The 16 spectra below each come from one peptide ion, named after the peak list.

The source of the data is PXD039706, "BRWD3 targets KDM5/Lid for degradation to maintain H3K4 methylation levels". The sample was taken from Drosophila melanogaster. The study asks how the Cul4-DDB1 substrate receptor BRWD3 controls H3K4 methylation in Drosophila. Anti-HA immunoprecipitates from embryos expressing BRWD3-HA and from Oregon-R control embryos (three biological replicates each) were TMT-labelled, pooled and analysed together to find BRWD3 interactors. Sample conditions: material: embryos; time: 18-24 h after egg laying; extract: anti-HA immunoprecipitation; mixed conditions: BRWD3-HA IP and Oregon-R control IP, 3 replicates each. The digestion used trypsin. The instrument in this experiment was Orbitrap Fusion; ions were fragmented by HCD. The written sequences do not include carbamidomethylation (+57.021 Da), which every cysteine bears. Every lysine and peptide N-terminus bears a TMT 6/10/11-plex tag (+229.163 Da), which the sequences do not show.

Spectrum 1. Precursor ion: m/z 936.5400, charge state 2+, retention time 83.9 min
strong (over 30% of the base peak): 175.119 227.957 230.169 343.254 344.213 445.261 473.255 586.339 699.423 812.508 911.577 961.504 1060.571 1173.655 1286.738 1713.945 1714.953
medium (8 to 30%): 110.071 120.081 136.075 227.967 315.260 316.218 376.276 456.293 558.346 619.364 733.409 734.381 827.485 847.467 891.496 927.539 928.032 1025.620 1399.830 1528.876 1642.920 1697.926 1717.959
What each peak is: y1 (175.119) | tag ion (230.169) | a1 (316.218) | b1 (344.213) | a2 (445.261) | b2 (473.255) | a3 (558.346) | b3 (586.339) | b4 (699.423) | y8 (734.381) | b5 (812.508) | y9 (847.467) | b6 (911.577) | parent-H2O 2+ (927.539) | parent-NH3 2+ (928.032) | y10 (961.504) | b7 (1025.620) | y11 (1060.571) | y12 (1173.655) | y13 (1286.738) | y14 (1399.830) | y15 (1528.876)
Match: NEILLVNIGSLSTGGR (0.99)
Mods: only the fixed ones | Molecular formula: C78[13C]4H143N22[15N]O26 | Precursor mass error: -1.3 ppm | Explained intensity: 71%

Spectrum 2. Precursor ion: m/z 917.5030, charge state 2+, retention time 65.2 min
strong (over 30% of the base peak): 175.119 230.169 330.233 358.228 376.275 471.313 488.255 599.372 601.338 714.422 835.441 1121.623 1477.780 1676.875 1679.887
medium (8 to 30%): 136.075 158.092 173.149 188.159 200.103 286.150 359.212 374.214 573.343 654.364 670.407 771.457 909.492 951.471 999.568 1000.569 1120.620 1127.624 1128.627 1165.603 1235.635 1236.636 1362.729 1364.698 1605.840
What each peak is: imm Y (136.075) | y1-NH3 (158.092) | y1 (175.119) | tag ion (230.169) | y2-NH3 (286.150) | a1 (330.233) | b1 (358.228) | y3 (374.214) | b2 (471.313) | b3 (599.372) | b4 (670.407) | b5 (771.457) | y7 (835.441) | b7 (999.568) | b7 isotope (1000.569) | b8 (1127.624) | b8 isotope (1128.627) | y11 (1235.635)
Match: QLQATLDQYAVAQR (0.99)
Mods: only the fixed ones | Molecular formula: C77[13C]4H133N22[15N]O25 | Precursor mass error: -1.8 ppm | Explained intensity: 49%

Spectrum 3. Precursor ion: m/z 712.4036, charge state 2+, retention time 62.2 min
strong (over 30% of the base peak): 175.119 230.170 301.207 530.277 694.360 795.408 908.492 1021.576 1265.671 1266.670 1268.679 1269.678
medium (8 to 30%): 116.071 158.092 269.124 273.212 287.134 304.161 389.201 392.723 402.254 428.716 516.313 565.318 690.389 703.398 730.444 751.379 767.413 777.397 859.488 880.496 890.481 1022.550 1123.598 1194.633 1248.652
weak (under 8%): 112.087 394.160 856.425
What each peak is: imm R-NH3 (112.087) | y1-NH3 (158.092) | y1 (175.119) | tag ion (230.170) | a1 (273.212) | y2-NH3 (287.134) | b1 (301.207) | y2 (304.161) | int. TYE (394.160) | b2 (402.254) | y4 (516.313) | b3 (565.318) | b4 (694.360) | parent-H2O 2+ (703.398) | y6 (730.444) | a5 (767.413) | b5-H2O (777.397) | b5 (795.408) | y7 (859.488) | a6 (880.496) | b6-H2O (890.481) | b6 (908.492) | b7 (1021.576) | y8 (1022.550) | y9 (1123.598)
Match: ATYETILVER (0.99)
Mods: only the fixed ones | Molecular formula: C61[13C]4H107N14[15N]O20 | Precursor mass error: +0.4 ppm | Explained intensity: 65%

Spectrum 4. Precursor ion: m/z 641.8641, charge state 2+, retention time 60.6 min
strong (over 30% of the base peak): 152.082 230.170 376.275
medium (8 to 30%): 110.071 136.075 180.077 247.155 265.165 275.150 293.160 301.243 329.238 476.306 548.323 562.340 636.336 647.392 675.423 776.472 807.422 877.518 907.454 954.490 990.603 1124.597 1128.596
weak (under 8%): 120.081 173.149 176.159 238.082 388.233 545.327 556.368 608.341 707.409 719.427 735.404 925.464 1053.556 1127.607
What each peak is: imm F (120.081) | tag ion (230.170) | a1 (301.243) | b1 (329.238) | y1 (376.275) | b2 (476.306) | y3 (548.323) | a3 (608.341) | b3 (636.336) | y4 (647.392) | a4 (707.409) | b4 (735.404) | y5 (807.422) | b6 (907.454) | y6 (954.490)
Match: VFCVGDK (0.99)
Mods: only the fixed ones | Molecular formula: C52[13C]8H97N11[15N]2O15S | Precursor mass error: -1.6 ppm | Explained intensity: 50%

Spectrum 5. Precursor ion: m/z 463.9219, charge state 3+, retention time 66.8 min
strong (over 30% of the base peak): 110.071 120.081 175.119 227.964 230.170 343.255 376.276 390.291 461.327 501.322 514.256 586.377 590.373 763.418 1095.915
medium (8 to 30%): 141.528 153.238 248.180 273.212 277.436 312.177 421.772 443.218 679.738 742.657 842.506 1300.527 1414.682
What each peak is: imm H (110.071) | imm F (120.081) | y1 (175.119) | tag ion (230.170) | y2 (312.177) | b1 (343.255) | y3 (443.218) | b3 (501.322) | y4 (514.256) | b5 (763.418)
Match: ITGFDLAMHR (0.99)
Mods: only the fixed ones | Molecular formula: C59[13C]4H101N16[15N]O16S | Precursor mass error: +0.1 ppm | Explained intensity: 48%

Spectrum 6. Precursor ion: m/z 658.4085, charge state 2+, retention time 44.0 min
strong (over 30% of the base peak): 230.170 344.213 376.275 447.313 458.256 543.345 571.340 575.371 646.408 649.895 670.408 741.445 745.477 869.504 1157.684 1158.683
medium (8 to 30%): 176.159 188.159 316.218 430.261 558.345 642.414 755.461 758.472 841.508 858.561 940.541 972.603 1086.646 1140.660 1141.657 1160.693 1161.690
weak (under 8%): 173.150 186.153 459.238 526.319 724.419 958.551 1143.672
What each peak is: tag ion (230.170) | a1 (316.218) | b1 (344.213) | y1 (376.275) | a2 (430.261) | y2 (447.313) | b2 (458.256) | a3 (543.345) | y3-NH3 (558.345) | b3 (571.340) | y3 (575.371) | a4 (642.414) | y4 (646.408) | parent-NH3 2+ (649.895) | b4 (670.408) | b5-NH3 (724.419) | b5 (741.445) | y5 (745.477) | a6 (841.508) | y6 (858.561) | b6 (869.504) | b7 (940.541) | y7 (972.603)
Match: NNIVAQAK (0.99)
Mods: only the fixed ones | Molecular formula: C52[13C]8H104N14[15N]2O16 | Precursor mass error: -0.1 ppm | Explained intensity: 77%

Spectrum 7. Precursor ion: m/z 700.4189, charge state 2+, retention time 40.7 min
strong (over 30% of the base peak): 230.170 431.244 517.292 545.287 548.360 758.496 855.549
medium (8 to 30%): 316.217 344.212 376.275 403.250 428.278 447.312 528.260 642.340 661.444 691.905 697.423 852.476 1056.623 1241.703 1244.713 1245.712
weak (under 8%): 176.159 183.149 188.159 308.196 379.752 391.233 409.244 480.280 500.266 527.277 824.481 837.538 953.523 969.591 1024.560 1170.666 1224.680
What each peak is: tag ion (230.170) | int. PPI (308.196) | a1 (316.217) | b1 (344.212) | y1 (376.275) | y5 2+ (379.752) | a2 (403.250) | int. PPIT (409.244) | y6 2+ (428.278) | b2 (431.244) | y2 (447.312) | int. PPITA (480.280) | a3 (517.292) | b3-H2O (527.277) | b3-NH3 (528.260) | b3 (545.287) | y3 (548.360) | b4 (642.340) | y4 (661.444) | parent-NH3 2+ (691.905) | y5 (758.496) | a6 (824.481) | y6-H2O (837.538) | b6 (852.476) | y6 (855.549) | b7 (953.523) | y7 (969.591) | b8 (1024.560) | y8 (1056.623)
Match: NSNPPITAK (0.99)
Mods: only the fixed ones | Molecular formula: C56[13C]8H108N14[15N]2O18 | Precursor mass error: -0.3 ppm | Explained intensity: 88%

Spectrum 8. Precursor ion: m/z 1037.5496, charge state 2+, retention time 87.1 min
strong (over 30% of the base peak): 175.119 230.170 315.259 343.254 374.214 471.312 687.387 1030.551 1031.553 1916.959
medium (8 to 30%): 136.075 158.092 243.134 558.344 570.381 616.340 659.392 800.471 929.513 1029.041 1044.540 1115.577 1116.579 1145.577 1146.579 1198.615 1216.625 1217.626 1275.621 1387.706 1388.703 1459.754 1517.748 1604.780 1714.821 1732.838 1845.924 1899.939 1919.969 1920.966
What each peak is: y1-NH3 (158.092) | y1 (175.119) | tag ion (230.170) | int. EL (243.134) | a1 (315.259) | b1 (343.254) | y3 (374.214) | b2 (471.312) | b3 (558.344) | y5 (616.340) | a4 (659.392) | b4 (687.387) | b5 (800.471) | b6 (929.513) | parent-NH3 2+ (1029.041) | y9 (1030.551) | y9 isotope (1031.553) | b7 (1044.540) | b8 (1115.577) | b8 isotope (1116.579) | y10 (1145.577) | y10 isotope (1146.579) | b9-H2O (1198.615) | b9 (1216.625) | b9 isotope (1217.626) | y12 (1387.706) | y15-NH3 (1714.821)
Match: IQSELEDATIELEAQR (0.99)
Mods: only the fixed ones | Molecular formula: C85[13C]4H149N22[15N]O33 | Precursor mass error: +2.6 ppm | Explained intensity: 74%

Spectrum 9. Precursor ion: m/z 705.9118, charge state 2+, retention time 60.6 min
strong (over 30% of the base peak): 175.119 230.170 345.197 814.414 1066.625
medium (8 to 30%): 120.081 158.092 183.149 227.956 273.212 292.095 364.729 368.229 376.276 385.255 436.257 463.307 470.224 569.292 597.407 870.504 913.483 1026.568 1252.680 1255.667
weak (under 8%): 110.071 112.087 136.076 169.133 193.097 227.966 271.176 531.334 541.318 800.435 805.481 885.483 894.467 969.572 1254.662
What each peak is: imm R-NH3 (112.087) | y1-NH3 (158.092) | y1 (175.119) | tag ion (230.170) | y2-NH3 (271.176) | b1 (345.197) | y3-NH3 (368.229) | y3 (385.255) | int. PVSGE (470.224) | b3 (541.318) | int. PVSGEV (569.292) | y5 (597.407) | b6 (814.414) | y8 (870.504) | a7 (885.483) | b7 (913.483) | y9 (969.572) | b8 (1026.568) | y10 (1066.625)
Match: DPVSGEVIPLR (0.99)
Mods: only the fixed ones | Molecular formula: C60[13C]4H108N15[15N]O19 | Precursor mass error: +0.7 ppm | Explained intensity: 69%

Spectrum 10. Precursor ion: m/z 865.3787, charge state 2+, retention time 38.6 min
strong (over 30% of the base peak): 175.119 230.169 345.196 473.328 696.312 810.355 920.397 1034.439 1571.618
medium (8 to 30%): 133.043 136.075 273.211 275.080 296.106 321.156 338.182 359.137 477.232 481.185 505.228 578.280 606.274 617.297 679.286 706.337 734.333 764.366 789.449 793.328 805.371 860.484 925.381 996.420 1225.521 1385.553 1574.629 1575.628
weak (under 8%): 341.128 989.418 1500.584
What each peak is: imm C(cam) (133.043) | imm Y (136.075) | y1 (175.119) | tag ion (230.169) | y2-NH3 (321.156) | y2 (338.182) | int. PTC-H2O (341.128) | b1 (345.196) | int. PTC (359.137) | a2 (477.232) | y3-NH3 (481.185) | b2 (505.228) | a3 (578.280) | b3 (606.274) | y5-NH3 (679.286) | y5 (696.312) | a4 (706.337) | b4 (734.333) | y6-NH3 (793.328) | b5 (805.371) | y6 (810.355) | b6 (920.397) | y7 (925.381) | y8 (996.420) | b7 (1034.439) | y10 (1225.521) | y11 (1385.553)
Match: DCTQADNPTCYR (0.99)
Mods: only the fixed ones | Molecular formula: C66[13C]4H109N20[15N]O26S2 | Precursor mass error: +1.7 ppm | Explained intensity: 75%

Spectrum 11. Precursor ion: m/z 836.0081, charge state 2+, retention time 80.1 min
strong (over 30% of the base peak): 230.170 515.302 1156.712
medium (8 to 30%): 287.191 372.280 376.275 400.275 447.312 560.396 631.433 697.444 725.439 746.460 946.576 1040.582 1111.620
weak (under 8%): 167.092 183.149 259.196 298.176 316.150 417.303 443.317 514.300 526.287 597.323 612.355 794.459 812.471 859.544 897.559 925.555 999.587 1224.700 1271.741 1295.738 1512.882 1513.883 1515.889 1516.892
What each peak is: tag ion (230.170) | a1 (259.196) | b1 (287.191) | int. PIS (298.176) | int. SLD (316.150) | a2 (372.280) | y1 (376.275) | b2 (400.275) | y2 (447.312) | b3 (515.302) | int. PISLD (526.287) | y3 (560.396) | int. PISLDA (597.323) | b4 (612.355) | y4 (631.433) | a5 (697.444) | b5 (725.439) | y5 (746.460) | b6-H2O (794.459) | b6 (812.471) | y6 (859.544) | a7 (897.559) | b7 (925.555) | y7 (946.576) | b8 (1040.582) | b9 (1111.620) | y9 (1156.712) | b10 (1224.700) | y10 (1271.741) | b11 (1295.738)
Match: GIDPISLDALAK (0.99)
Mods: only the fixed ones | Molecular formula: C70[13C]8H133N15[15N]2O22 | Precursor mass error: -0.2 ppm | Explained intensity: 91%

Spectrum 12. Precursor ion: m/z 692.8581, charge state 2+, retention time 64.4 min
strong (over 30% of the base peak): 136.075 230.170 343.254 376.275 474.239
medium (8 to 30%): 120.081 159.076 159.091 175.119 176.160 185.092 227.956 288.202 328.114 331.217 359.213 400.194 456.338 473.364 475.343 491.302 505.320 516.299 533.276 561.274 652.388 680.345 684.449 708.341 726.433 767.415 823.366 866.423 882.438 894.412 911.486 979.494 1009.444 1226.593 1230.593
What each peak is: imm F (120.081) | imm W (159.091) | tag ion (230.170) | a1 (331.217) | b1 (359.213) | y1 (376.275) | b2 (474.239) | y2 (491.302) | a3 (533.276) | b3 (561.274) | a4 (680.345) | b4 (708.341) | a5 (866.423) | b5 (894.412) | y5 (911.486) | b6 (1009.444)
Match: EDSFWDK (0.99)
Mods: only the fixed ones | Molecular formula: C58[13C]8H95N11[15N]2O19 | Precursor mass error: -4.3 ppm | Explained intensity: 53%

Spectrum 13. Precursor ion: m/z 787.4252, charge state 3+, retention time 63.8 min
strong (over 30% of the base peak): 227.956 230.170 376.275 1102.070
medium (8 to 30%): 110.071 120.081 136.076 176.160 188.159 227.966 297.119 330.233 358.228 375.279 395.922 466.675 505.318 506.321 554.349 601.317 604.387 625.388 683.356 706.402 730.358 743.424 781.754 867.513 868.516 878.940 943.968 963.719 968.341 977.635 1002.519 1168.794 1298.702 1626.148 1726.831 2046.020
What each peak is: imm Y (136.076) | tag ion (230.170) | a1 (330.233) | b1 (358.228) | y1 (376.275) | b3 (601.317) | y3 (604.387) | b7 2+ (683.356) | b4 (730.358) | parent-NH3 3+ (781.754) | b10 2+ (878.940)
Match: QNEEYKDLYDEVK (0.95)
Mods: only the fixed ones | Molecular formula: C97[13C]12H169N20[15N]3O34 | Precursor mass error: +0.9 ppm | Explained intensity: 41%

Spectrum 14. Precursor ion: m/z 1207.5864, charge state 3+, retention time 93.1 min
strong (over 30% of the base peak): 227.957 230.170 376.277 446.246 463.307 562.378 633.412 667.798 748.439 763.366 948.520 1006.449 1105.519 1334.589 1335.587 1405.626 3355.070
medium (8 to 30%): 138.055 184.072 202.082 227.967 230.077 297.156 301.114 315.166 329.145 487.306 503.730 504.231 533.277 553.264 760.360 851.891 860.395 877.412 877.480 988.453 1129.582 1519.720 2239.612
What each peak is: int. NS-H2O (184.072) | int. NS (202.082) | int. ND (230.077) | tag ion (230.170) | int. INS-H2O (297.156) | int. NDA (301.114) | int. INS (315.166) | int. VND (329.145) | y1 (376.277) | b2 (446.246) | y2 (463.307) | b3 (533.277) | y3 (562.378) | y4 (633.412) | y5 (748.439) | b5 (763.366) | b6 (877.412) | y6 (877.480) | y7 (948.520) | b7 (1006.449) | b8 (1105.519) | b10 (1334.589) | b10 isotope (1335.587) | b11 (1405.626)
Match: TDSTENEVNDAINSIVAAANNNGEAEDAVSK (0.99)
Mods: only the fixed ones | Molecular formula: C142[13C]8H244N40[15N]2O61 | Precursor mass error: -3.2 ppm | Explained intensity: 69%

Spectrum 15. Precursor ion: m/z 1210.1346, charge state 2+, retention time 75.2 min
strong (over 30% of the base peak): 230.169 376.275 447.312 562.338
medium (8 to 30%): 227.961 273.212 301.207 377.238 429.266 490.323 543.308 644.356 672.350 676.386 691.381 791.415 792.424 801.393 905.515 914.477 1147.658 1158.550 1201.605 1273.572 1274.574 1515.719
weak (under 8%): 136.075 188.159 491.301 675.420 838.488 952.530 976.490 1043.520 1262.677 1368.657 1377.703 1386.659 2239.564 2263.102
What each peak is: imm Y (136.075) | tag ion (230.169) | y1 (376.275) | b1 (377.238) | b2 (490.323) | y2 (491.301) | y3 (562.338) | y4 (675.420) | b4 (676.386) | b5 (791.415) | y5 (838.488) | y6 (952.530) | b7 (976.490) | parent-NH3 2+ (1201.605) | b10 (1368.657)
Match: FIADDGQTYQVNYIADK (0.99)
Mods: only the fixed ones | Molecular formula: C104[13C]8H169N23[15N]2O34 | Precursor mass error: +3.0 ppm | Explained intensity: 47%

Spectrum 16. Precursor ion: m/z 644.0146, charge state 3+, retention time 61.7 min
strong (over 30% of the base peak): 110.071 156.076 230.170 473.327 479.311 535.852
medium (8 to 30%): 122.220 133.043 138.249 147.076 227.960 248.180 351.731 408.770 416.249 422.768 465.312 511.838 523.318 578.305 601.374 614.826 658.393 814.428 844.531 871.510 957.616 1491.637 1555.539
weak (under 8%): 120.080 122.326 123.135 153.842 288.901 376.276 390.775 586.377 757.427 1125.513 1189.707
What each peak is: imm H (110.071) | imm C(cam) (133.043) | y1 (156.076) | tag ion (230.170) | b2 2+ (351.731) | b4 2+ (422.768) | b5 2+ (479.311) | b6 2+ (535.852) | b7 2+ (601.374) | b8 2+ (658.393) | b4 (844.531) | b5 (957.616)
Match: KDAALIMNCEGLH (0.99)
Mods: only the fixed ones | Molecular formula: C77[13C]8H142N20[15N]2O24S2 | Precursor mass error: +0.1 ppm | Explained intensity: 55%